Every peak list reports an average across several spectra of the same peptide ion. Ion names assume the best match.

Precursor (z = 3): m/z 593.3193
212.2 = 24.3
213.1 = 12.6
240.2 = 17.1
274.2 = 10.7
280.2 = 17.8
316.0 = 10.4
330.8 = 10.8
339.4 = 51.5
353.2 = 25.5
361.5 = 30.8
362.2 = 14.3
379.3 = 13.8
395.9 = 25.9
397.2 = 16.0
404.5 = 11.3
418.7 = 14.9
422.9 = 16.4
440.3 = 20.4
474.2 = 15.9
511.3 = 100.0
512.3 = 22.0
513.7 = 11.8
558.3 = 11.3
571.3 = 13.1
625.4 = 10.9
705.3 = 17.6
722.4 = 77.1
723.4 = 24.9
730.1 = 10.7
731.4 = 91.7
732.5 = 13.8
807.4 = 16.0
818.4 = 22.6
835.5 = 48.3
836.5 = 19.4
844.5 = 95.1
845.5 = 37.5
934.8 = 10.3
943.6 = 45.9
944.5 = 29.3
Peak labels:
- y3, 353.2
- b3-H2O, 379.3
- b3, 397.2
- y7^2, 422.9
- y4, 440.3
- b4, 511.3
- b4 M+1, 512.3
- y5, 571.3
- y11-H2O^2, 625.4
- b6-NH3, 705.3
- b6, 722.4
- b6 M+1, 723.4
- y6, 731.4
- y6 M+1, 732.5
- b7, 835.5
- b7 M+1, 836.5
- y7, 844.5
- y7 M+1, 845.5
- y8, 943.6
- y8 M+1, 944.5
Candidate: PLWNPNIVLC[Carbamidomethyl]MSL[Label:13C(6)]SK (prob. 99%)
Modified residues: carbamidomethylation on C10 and a heavy SILAC label on L13 | Molecular formula: C74[13C]6H130N20O21S2 | Explained intensity: 68% | Backbone bonds with an ion: 9 of 14 | Taxon: Escherichia coli | Order taken from the database: P1-W3, P5-N6, L13-K15

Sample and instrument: The sample was obtained from Escherichia coli. The experiment used HCD for fragmentation. Low-resolution MS/MS; allow 0.5 m/z on fragment masses.